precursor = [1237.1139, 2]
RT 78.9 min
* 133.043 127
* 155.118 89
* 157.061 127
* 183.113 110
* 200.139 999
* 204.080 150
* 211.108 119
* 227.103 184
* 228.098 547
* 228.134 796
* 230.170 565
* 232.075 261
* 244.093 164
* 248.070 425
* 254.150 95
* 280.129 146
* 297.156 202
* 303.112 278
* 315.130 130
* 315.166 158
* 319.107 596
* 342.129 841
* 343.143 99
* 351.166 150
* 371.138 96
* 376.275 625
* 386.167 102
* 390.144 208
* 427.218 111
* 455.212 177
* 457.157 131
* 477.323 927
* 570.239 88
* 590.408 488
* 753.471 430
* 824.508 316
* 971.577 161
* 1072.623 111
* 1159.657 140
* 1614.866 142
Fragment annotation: imm(C(cam)) (133.043) | a2 (200.139) | int C(+57.02)A-CO (204.080) | b2-NH3 (211.108) | int PE (227.103) | b2 (228.134) | tag ion (230.170) | int C(+57.02)A (232.075) | int QD (244.093) | int SC(+57.02) (248.070) | b3-H2O (297.156) | int C(+57.02)AA (303.112) | int AQD (315.130) | b3 (315.166) | int SC(+57.02)A (319.107) | int DPE (342.129) | y1 (376.275) | int AAQD (386.167) | int SC(+57.02)AA (390.144) | int PEDL (455.212) | int DPED (457.157) | y2 (477.323) | y3 (590.408) | y4 (753.471) | y5 (824.508) | y6 (971.577) | y7 (1072.623) | y8 (1159.657)
Matches:
#1 NISC(+57.02)AAQDPEDLSTFAYITK(+229.16) (confident)
Mods: carbamidomethylation on C4 and a TMT 6/10/11-plex tag on K20 | Molecular formula: C105[13C]4H170N25[15N]O37S | Cleavages seen: 10 of 19 | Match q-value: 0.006 | Protein: Ankyrin repeat and sterile alpha motif domain-containing protein 1B (Anks1b, Q8BIZ1) | Position in protein: 1131-1150 | Measured neutral mass: 2472.213 Da | Order not shown by the fragments: N1-I2, C4-L12

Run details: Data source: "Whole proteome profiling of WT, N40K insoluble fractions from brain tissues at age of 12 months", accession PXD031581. The sample analysed here came from Mus musculus. The peptides come from proteins digested with trypsin. For these measurements the instrument was Q Exactive HF and fragmentation was done by HCD.